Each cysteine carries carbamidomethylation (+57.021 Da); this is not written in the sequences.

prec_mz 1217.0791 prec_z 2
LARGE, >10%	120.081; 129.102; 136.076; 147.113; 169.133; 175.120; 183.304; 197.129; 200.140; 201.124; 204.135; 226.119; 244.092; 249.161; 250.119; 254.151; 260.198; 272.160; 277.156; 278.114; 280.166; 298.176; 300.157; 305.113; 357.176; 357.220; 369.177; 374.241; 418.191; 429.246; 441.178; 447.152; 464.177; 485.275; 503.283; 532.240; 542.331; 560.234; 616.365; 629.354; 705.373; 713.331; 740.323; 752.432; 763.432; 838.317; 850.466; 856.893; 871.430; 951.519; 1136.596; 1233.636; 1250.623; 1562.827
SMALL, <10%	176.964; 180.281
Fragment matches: 120.08 is immonium F; 129.10 is y1-H2O; 136.08 is immonium Y; 147.11 is y1; 201.12 is internal SI; 244.09 is internal DQ; 249.16 is internal IY-CO; 250.12 is internal YN-CO; 260.20 is y2; 272.16 is a3; 277.16 is internal IY; 278.11 is internal YN; 300.16 is b3; 357.18 is internal LEN; 374.24 is y3; 441.18 is internal YNY; 485.28 is y4-H2O; 503.28 is y4; 560.23 is b5-NH3; 616.37 is y5; 740.32 is b6; 763.43 is y6; 838.32 is b7-NH3; 850.47 is y7; 951.52 is y8; 1136.60 is y10; 1250.62 is y11
Proposed sequence: ADIYNYDQSINNATSFLENIK (prob. 0.99)
Molecular formula: C107H161N27O38
Share of listed intensity explained: 60%
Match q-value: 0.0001
Residues the ladder does not order: A1-I3, Y4-Y6, D7-I10, N12-A13

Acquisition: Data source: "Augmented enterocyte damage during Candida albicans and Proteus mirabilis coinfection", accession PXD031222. The study covers Candida albicans and Proteus mirabilis HI4320. Recorded for this sample: strain: HI4320; medium: KBM cell culture medium; treatment: none (unconditioned medium); time: 5 h. Cleaved with trypsin. For these measurements the instrument was Q Exactive HF.